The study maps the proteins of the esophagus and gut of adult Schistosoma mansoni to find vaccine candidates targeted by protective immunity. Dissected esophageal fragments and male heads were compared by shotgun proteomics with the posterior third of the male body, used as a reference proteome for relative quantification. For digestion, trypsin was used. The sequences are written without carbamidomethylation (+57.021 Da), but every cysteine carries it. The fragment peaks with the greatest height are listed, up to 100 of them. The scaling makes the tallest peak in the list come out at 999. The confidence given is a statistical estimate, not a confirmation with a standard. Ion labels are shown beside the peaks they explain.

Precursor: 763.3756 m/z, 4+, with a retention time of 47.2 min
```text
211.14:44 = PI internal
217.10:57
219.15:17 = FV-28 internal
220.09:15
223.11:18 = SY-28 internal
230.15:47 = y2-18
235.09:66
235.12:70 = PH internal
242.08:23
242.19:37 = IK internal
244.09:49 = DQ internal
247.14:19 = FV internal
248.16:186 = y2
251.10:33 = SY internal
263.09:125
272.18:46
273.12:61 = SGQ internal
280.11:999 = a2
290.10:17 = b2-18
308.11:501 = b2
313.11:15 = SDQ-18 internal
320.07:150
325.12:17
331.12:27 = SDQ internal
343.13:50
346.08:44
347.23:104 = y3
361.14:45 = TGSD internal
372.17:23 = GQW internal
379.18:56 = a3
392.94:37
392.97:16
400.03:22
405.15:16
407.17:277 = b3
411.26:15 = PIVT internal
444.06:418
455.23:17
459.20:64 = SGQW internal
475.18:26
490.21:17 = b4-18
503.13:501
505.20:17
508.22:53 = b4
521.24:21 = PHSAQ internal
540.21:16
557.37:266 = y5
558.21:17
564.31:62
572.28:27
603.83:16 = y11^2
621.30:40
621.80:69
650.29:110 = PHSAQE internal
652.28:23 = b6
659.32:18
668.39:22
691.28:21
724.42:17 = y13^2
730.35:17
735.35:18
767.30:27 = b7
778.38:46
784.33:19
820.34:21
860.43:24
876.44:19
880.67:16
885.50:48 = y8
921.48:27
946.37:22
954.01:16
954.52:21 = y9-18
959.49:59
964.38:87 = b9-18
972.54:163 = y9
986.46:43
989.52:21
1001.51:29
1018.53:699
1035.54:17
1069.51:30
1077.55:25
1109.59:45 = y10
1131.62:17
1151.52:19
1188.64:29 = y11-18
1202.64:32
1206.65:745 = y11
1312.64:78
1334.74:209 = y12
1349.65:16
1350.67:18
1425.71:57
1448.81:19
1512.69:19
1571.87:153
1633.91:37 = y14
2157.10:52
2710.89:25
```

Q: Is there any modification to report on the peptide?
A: No, there is none to report.

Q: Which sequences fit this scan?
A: CFVTGSDQSYSGQWIKPHSAQEPIVTK, probability 99%

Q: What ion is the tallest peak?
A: Peak m/z 280.11 -> a2: the first 2 residues (CF), charge 1+, minus CO.

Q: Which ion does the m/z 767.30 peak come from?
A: The peak at m/z 767.30 is assigned to b7, which represents the first 7 residues (CFVTGSD), charge 1+.

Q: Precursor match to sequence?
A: With a calculated m/z of 763.3724, the error comes to +4.2 ppm.